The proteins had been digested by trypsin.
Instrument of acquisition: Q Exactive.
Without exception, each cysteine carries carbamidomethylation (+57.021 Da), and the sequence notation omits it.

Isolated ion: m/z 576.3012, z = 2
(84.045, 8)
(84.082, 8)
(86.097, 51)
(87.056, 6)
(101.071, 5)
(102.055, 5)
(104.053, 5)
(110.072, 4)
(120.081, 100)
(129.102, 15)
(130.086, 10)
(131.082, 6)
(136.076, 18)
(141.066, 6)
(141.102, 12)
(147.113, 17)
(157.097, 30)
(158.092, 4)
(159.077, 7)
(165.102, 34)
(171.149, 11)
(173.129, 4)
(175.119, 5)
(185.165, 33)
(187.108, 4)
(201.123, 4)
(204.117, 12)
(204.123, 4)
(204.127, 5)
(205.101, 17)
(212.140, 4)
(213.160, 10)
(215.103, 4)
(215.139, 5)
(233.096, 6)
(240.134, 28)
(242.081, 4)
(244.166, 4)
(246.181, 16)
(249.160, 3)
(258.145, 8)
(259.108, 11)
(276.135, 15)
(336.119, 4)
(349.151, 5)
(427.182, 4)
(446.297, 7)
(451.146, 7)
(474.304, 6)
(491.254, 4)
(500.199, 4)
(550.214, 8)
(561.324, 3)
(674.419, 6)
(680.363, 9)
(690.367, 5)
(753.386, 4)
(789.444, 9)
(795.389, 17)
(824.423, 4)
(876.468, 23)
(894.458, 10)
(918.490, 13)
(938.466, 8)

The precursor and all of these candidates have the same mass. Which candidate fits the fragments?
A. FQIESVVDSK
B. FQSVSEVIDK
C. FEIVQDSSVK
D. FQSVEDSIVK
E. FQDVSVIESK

FQSVEDSIVK, labeled D. Matched b and y fragment ions: 3 for A, 5 for B, 2 for C, 7 for D and 3 for E.

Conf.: 99%
Marked peaks:
| m/z | ion |
|---|---|
| 84.045 | imm(E-H2O) |
| 84.082 | imm(K-NH3) |
| 86.097 | imm(L/I) |
| 101.071 | imm(Q) |
| 102.055 | imm(E) |
| 120.081 | imm(F) |
| 129.102 | y1-H2O |
| 130.086 | y1-NH3 |
| 147.113 | y1 |
| 246.181 | y2 |
| 259.108 | b2-NH3 |
| 276.135 | b2 |
| 446.297 | y4 |
| 561.324 | y5 |
| 690.367 | y6 |
| 876.468 | y8 |